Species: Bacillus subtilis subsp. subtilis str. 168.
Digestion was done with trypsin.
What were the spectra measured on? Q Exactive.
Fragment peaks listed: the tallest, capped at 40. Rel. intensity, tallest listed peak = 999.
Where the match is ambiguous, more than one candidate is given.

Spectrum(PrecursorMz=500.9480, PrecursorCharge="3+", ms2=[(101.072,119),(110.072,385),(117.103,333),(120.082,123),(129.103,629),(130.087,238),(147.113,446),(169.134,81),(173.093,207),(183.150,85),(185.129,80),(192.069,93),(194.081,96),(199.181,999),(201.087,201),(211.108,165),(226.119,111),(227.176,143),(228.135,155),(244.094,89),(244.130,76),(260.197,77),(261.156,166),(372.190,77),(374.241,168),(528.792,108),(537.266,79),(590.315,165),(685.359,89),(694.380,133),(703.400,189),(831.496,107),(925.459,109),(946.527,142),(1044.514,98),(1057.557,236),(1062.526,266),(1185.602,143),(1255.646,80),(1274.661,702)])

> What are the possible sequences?
LIAEQDKLTDNLK
Conf.: 0.99
Other candidates: none

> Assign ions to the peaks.
147.11: y1, 260.20: y2, 374.24: y3, 590.32: y5, 703.40: y6, 831.50: y7, 946.53: y8, 1274.66: y11, 694.38: y12^2, 227.18: b2, 129.10: y1-18, 130.09: y1-17, 1057.56: y9-17, 528.79: y9-18^2, 199.18: a2, 173.09: AE-28 internal, 185.13: IA internal, 201.09: AE internal, 228.14: NL internal, 244.09: QD internal, 244.13: DK internal, 372.19: QDK internal, 101.07: imm Q

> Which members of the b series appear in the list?
b2.

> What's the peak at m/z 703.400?
Assignment for m/z 703.400: y6, i.e. the last 6 residues (LTDNLK), charge 1+.

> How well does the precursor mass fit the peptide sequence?
Referenced to the computed m/z of 500.9471, the error is +1.8 ppm.